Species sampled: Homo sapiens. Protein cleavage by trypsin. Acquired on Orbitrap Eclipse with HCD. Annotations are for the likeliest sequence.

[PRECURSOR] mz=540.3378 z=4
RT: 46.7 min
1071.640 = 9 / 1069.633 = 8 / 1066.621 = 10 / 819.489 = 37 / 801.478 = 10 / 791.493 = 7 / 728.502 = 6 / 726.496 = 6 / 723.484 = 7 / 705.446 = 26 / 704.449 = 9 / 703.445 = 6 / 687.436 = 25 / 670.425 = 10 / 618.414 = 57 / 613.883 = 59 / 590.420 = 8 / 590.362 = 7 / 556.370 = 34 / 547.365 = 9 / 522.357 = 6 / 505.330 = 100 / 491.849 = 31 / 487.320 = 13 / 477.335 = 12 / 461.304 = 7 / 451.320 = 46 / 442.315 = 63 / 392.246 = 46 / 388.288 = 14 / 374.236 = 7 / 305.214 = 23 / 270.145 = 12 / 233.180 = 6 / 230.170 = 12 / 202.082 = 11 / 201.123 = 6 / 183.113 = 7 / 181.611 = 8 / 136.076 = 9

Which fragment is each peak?
451.320 y1+
442.315 y2++
491.849 y3++
556.370 y4++
613.883 y5++
670.425 y6++
392.246 b1+
505.330 b2+
618.414 b3+
705.446 b4+
819.489 b5+
547.365 y4-H2O++
487.320 b2-H2O+
687.436 b4-H2O+
801.478 b5-H2O+
477.335 a2+
590.420 a3+
791.493 a5+
183.113 internal LS-H2O
201.123 internal LS
202.082 internal SN
305.214 intact tag

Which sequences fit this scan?
[+304.2071]-SLLSNLDEVK[+304.2071]K[+304.2071] 99%